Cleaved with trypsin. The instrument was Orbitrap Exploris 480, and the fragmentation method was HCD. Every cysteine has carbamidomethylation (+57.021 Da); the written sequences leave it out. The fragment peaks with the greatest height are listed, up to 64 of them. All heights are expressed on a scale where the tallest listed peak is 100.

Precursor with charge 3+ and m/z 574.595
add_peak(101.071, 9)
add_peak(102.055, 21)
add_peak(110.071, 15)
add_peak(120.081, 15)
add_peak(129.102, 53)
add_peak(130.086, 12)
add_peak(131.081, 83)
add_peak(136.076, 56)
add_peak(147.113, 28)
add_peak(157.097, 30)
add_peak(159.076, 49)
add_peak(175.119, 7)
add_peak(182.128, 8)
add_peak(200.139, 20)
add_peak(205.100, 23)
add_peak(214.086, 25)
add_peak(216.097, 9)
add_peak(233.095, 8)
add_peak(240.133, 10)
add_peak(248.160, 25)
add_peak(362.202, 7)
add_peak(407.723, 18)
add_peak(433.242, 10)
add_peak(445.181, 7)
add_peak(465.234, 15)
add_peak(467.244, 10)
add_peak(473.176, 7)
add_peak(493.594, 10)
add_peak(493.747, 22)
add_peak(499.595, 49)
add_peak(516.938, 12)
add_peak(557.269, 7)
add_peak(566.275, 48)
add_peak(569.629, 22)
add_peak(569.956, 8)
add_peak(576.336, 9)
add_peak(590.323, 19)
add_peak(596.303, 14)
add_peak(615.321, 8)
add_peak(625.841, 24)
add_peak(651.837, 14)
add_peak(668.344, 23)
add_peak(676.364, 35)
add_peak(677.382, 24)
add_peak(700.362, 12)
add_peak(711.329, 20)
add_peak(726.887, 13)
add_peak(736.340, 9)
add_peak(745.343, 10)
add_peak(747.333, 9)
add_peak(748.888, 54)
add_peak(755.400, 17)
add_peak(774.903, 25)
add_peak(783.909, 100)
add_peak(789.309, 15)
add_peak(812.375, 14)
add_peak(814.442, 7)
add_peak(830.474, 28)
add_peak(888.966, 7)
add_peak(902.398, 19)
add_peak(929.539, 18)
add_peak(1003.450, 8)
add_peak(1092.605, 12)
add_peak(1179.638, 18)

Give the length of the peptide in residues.
15 residues long.

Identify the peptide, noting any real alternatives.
{"TMEKAGEYTDYASQK": 0.99}

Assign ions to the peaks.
{"101.07": "imm(Q)", "102.06": "imm(E)", "129.10": "y1-H2O", "130.09": "y1-NH3", "136.08": "imm(Y)", "147.11": "y1", "205.10": "a2", "233.10": "b2", "362.20": "y3", "433.24": "y4", "596.30": "y5", "711.33": "y6", "736.34": "y13-H2O^2", "745.34": "y13^2", "747.33": "b7", "812.38": "y7"}